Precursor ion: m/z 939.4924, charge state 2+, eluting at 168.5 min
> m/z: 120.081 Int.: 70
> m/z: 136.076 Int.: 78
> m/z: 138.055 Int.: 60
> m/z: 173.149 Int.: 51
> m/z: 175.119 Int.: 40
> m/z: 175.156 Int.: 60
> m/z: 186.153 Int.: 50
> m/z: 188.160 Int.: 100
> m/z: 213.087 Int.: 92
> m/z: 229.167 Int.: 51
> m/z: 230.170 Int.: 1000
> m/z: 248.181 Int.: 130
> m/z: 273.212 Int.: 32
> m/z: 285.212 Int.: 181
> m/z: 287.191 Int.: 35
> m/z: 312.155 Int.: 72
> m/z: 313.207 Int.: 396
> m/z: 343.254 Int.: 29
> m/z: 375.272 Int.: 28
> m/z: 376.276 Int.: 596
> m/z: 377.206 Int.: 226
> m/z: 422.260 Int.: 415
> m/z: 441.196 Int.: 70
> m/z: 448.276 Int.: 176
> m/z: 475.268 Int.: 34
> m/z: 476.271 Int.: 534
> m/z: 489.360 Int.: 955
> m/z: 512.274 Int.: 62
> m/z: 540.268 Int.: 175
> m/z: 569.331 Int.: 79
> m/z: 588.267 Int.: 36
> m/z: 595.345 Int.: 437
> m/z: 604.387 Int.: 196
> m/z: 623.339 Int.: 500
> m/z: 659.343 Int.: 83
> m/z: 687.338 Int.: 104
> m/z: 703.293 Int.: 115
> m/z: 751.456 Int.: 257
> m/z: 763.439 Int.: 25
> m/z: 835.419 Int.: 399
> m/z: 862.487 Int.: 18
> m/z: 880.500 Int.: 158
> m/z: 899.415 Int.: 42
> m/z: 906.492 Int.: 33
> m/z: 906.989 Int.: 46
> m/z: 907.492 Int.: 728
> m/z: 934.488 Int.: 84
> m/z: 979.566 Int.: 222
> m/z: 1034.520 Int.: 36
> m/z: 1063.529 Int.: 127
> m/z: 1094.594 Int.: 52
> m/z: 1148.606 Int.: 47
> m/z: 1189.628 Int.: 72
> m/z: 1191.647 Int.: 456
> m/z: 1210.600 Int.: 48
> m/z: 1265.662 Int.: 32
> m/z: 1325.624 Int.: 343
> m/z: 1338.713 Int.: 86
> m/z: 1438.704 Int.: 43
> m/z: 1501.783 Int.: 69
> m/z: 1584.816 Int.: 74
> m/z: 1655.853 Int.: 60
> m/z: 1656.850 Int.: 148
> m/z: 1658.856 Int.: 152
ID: [TMT6plex]-M[Oxidation]YFPDVEFDIK[TMT6plex]
Confidence in the match: confident
PTMs: a TMT 6/10/11-plex tag on the N-terminus, oxidation on M1 and a TMT 6/10/11-plex tag on K11
Mass error: +0.8 ppm
Matched intensity: 71%
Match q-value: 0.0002
Protein match: Neuroblast differentiation-associated protein AHNAK (AHNAK, Q09666)
Protein positions: 5088-5098
Taxon: Homo sapiens
Measured neutral mass: 1876.970 Da
Order not shown by the fragments: none
Fragment assignments: 120.081: immonium F; 136.076: immonium Y; 230.170: whole tag; 312.155: internal-PDV; 376.276: y1; 377.206: b1; 441.196: internal-PDVE; 476.271: b2-CH4SO; 489.360: y2; 512.274: a2; 540.268: b2; 588.267: internal-PDVEF; 604.387: y3; 623.339: b3-CH4SO; 659.343: a3; 687.338: b3; 703.293: internal-PDVEFD; 751.456: y4; 835.419: b5-CH4SO; 862.487: y5-H2O; 880.500: y5; 899.415: b5; 907.492: parent-CH4SO++; 934.488: b6-CH4SO; 979.566: y6; 1063.529: b7-CH4SO; 1094.594: y7; 1191.647: y8; 1210.600: b8-CH4SO; 1325.624: b9-CH4SO; 1338.713: y9; 1438.704: b10-CH4SO; 1501.783: y10

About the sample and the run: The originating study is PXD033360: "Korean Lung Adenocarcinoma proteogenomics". Taxon: Homo sapiens. Sample conditions: material: lung tissue; clinical group: never-smoker lung adenocarcinoma without EGFR or ALK alteration; extract: tryptic peptides, high-pH reversed-phase fraction, global proteome; fraction: 17. Proteins were digested with trypsin. Instrument and fragmentation method: Q Exactive, HCD.